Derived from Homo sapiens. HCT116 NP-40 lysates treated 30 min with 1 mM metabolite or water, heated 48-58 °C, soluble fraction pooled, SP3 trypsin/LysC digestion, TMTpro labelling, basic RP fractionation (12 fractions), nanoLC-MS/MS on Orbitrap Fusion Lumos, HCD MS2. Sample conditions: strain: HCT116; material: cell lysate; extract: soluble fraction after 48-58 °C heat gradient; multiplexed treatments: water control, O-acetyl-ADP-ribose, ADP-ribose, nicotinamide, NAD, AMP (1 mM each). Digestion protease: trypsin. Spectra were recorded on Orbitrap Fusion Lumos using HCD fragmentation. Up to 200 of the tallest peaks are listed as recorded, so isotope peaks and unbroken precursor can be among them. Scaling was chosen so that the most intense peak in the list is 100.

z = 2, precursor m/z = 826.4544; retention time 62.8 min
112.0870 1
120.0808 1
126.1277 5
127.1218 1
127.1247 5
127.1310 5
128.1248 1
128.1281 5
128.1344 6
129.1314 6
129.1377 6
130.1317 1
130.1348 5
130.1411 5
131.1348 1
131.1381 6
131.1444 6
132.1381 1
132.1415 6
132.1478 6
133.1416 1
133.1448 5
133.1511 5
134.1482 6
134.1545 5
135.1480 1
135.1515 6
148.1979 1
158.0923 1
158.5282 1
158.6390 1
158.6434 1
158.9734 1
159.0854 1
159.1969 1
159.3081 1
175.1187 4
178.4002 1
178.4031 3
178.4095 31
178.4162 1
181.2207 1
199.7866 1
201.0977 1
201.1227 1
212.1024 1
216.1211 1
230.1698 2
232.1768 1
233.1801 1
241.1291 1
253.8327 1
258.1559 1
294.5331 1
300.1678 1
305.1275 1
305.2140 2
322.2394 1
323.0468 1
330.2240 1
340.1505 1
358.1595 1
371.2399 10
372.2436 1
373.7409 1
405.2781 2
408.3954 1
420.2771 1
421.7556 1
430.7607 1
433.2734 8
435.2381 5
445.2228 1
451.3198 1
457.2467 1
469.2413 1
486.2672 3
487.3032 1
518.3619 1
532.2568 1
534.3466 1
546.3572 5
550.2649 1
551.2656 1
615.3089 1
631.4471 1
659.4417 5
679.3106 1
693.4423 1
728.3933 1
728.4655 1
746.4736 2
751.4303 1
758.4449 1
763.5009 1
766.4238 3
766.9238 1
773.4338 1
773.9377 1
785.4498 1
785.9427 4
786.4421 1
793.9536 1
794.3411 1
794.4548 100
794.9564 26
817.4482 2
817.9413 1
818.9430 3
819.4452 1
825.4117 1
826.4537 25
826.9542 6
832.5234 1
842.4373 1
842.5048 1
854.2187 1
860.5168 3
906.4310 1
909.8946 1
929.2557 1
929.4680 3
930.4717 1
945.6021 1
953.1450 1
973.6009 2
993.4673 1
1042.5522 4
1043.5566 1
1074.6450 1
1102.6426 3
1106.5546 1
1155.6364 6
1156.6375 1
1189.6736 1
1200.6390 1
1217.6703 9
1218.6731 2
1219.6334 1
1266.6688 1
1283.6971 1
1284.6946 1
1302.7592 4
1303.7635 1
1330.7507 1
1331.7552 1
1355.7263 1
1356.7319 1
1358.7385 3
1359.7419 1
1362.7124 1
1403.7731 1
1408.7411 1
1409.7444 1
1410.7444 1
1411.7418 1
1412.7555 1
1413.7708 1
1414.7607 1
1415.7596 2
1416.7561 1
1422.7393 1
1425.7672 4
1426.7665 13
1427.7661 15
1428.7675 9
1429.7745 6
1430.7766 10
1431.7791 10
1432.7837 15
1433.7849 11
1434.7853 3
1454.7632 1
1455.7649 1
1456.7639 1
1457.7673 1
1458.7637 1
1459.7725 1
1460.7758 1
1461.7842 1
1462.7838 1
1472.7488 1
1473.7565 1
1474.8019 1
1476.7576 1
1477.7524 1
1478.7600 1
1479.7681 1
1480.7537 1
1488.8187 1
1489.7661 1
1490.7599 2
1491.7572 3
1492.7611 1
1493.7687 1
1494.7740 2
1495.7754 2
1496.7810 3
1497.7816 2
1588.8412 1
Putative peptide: [+304.2071]-QLLSNLEDIM[+15.9949]R (99%)
Mods: a TMTpro tag on the N-terminus and oxidation on M10; Mass error: +0.4 ppm; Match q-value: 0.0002; Protein match: Adhesion G protein-coupled receptor E5 (ADGRE5, P48960); Location: 329-339; Organism: Homo sapiens; Observed mass: 1650.894 Da; Peptide ends: one end was not made by the enzyme
Ions assigned:
  112.0870 R-17 immonium
  126.1277 reporter ion
  127.1218 reporter ion
  127.1247 reporter ion
  127.1310 reporter ion
  128.1248 reporter ion
  128.1281 reporter ion
  128.1344 reporter ion
  129.1314 reporter ion
  129.1377 reporter ion
  130.1317 reporter ion
  130.1348 reporter ion
  130.1411 reporter ion
  131.1348 reporter ion
  131.1381 reporter ion
  131.1444 reporter ion
  132.1381 reporter ion
  132.1415 reporter ion
  132.1478 reporter ion
  133.1416 reporter ion
  133.1448 reporter ion
  133.1511 reporter ion
  134.1482 reporter ion
  134.1545 reporter ion
  135.1480 reporter ion
  135.1515 reporter ion
  158.0923 y1-17
  175.1187 y1
  258.1559 y2-64
  305.1275 y2-17
  305.2140 tag ion
  371.2399 y3-64
  372.2436 y3-64 iso1
  405.2781 a1
  433.2734 b1
  435.2381 y3
  486.2672 y4-64
  518.3619 a2
  532.2568 y4-18
  546.3572 b2
  550.2649 y4
  551.2656 y4 iso1
  615.3089 y5-64
  631.4471 a3
  659.4417 b3
  679.3106 y5
  728.3933 y6-64
  728.4655 b4-18
  746.4736 b4
  794.4548 parent-64^2+
  794.9564 parent-64^2+ iso1
  817.4482 parent-18^2+
  826.4537 parent^2+
  826.9542 parent^2+ iso1
  832.5234 a5
  842.4373 y7-64
  842.5048 b5-18
  860.5168 b5
  906.4310 y7
  929.4680 y8-64
  930.4717 y8-64 iso1
  945.6021 a6
  973.6009 b6
  993.4673 y8
  1042.5522 y9-64
  1043.5566 y9-64 iso1
  1074.6450 a7
  1102.6426 b7
  1106.5546 y9
  1155.6364 y10-64
  1156.6375 y10-64 iso1
  1189.6736 a8
  1200.6390 b8-17
  1217.6703 b8
  1218.6731 b8 iso1
  1219.6334 y10
  1302.7592 a9
  1303.7635 a9 iso1
  1330.7507 b9
  1331.7552 b9 iso1
  1459.7725 b10-18
  1460.7758 b10-18 iso1
  1461.7842 b10-18 iso2
  1462.7838 b10-18 iso3